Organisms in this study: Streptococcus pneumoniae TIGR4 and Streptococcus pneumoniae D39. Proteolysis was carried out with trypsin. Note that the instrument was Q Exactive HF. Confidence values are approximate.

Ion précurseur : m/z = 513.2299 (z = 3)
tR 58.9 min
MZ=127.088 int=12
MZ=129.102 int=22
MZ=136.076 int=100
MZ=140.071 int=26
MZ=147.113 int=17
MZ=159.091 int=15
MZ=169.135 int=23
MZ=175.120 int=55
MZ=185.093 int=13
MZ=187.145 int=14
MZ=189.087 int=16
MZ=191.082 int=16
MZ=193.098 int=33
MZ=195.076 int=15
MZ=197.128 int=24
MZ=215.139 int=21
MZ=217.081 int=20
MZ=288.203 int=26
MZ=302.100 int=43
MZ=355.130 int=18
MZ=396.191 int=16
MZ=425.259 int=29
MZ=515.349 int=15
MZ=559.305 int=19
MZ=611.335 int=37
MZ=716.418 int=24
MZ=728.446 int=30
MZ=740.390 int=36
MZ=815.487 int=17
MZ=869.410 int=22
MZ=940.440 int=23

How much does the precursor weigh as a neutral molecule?
By the relation M = (m/z − 1.00728) × 3, M is 1536.668 Da.

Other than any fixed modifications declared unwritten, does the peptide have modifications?
Yes. Modification list: oxidation on M5.

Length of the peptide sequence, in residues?
Number of residues: 12.

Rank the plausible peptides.
ETGYM(+15.99)AEEWHLR
Estimated probability: 99%
Other candidates: none found

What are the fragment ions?
136.076  imm. Y
159.091  imm. W
175.120  y1
288.203  y2
425.259  y3
611.335  y4
740.390  y5
869.410  y6